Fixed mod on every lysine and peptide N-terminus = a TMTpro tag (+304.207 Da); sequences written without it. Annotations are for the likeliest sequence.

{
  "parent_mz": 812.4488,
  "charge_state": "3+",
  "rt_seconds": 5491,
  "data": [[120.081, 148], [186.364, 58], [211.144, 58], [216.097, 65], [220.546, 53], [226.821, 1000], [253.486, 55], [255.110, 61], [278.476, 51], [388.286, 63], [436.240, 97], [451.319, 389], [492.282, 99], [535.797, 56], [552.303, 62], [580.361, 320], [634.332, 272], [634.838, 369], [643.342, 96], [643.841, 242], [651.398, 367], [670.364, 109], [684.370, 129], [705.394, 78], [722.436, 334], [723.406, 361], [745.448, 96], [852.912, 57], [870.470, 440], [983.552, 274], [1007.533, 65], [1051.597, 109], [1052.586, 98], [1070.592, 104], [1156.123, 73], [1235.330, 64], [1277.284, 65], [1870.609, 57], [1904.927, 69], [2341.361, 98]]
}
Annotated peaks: 451.319 is y1 +K, 580.361 is y2 +E, 651.398 is y3 +A, 722.436 is y4 +A, 1051.597 is y7 +SEL, 723.406 is b4, 870.470 is b5 +F, 983.552 is b6 +L, 1070.592 is b7 +S, 705.394 is b4-H2O, 1052.586 is b7-H2O, 216.097 is int. NT, 120.081 is immonium F
Suggested sequence: SMSLFLSNTVSELAAEK [secure, 99%]
Modifications: only the fixed ones
Share of listed intensity explained: 46%
Bond coverage: 9 of 16
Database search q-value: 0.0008
Protein match: Polysaccharide chain length determinant N-terminal domain-containing protein (Bd3280, Q6MI89)
Protein positions: 173-189
Taxon: Bdellovibrio bacteriovorus
Order not fixed by the main ion series: S1-L4, N8-V10, S11-L13

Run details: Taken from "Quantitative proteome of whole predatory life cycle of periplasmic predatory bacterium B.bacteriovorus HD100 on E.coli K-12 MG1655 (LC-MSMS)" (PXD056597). Species of origin: Bdellovibrio bacteriovorus HD100. Experimental condition: strain: HD100 and K-12 MG1655; material: cell pellet; genotype: wild type; medium: Ca/HEPES buffer. Digestion protease: trypsin. The experiment used Orbitrap Fusion Lumos as its mass spectrometer.